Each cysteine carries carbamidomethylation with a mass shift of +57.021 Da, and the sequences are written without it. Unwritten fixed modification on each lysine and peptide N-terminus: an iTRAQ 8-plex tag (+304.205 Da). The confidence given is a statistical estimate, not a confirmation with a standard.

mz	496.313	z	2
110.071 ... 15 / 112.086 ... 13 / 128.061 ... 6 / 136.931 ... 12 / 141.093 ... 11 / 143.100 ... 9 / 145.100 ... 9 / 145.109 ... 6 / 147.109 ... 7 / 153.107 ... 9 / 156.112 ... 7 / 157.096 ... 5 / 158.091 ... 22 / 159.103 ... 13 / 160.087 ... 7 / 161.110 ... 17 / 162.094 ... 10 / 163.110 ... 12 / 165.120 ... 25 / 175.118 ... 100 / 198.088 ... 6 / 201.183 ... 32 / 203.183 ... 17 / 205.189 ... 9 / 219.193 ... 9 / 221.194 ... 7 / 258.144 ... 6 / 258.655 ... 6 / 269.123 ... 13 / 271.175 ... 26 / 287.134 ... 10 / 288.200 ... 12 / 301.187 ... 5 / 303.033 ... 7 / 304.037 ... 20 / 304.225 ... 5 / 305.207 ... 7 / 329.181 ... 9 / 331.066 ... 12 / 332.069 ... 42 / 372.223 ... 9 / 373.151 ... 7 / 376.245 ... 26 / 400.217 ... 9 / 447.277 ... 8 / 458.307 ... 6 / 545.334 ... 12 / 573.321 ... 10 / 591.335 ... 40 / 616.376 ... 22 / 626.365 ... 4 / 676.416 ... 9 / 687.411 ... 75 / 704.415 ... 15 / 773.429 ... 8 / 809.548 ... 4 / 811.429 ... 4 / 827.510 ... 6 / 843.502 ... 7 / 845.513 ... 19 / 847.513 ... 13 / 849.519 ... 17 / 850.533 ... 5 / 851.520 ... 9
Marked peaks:
y1 +R 175.118
y2 +I 288.200
y4 +GI 458.307
y5 +S 545.334
y6 +A 616.376
b1 +A 376.245
b2 +A 447.277
b4 +SG 591.335
b5 +I 704.415
y1-NH3 158.091
y2-NH3 271.175
b4-H2O 573.321
internal-SGI 258.144
internal-ASGI 329.181
imm R-NH3 112.086
cleaved tag 305.207
Proposed sequence: AASGIIR
Match probability: 90%
Next best: AASGLLR - 5%
These differ only by I and L, which have the same mass.
Mods: only the fixed ones
Chemical formula: C36[13C]7H78N13[15N]O12
Calculated monoisotopic mass: 990.6129 Da
Share of listed intensity explained: 36%
Backbone bonds with an ion: 6 of 6
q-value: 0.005
Precursor neutral mass: 990.611 Da
Order taken from the database: none

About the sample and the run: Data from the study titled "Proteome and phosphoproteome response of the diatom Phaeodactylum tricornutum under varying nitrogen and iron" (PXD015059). Sample source (organism): Phaeodactylum tricornutum. The diatom Phaeodactylum tricornutum was grown under varying iron levels over a diel cycle, or under short-term nitrogen changes with different nitrogen sources. The proteome and phosphoproteome were profiled with iTRAQ labelling to find phosphorylation changes tied to nutrient status. Sample conditions: material: cells. Proteins were subjected to digestion with trypsin. Instrument: LTQ Orbitrap Velos.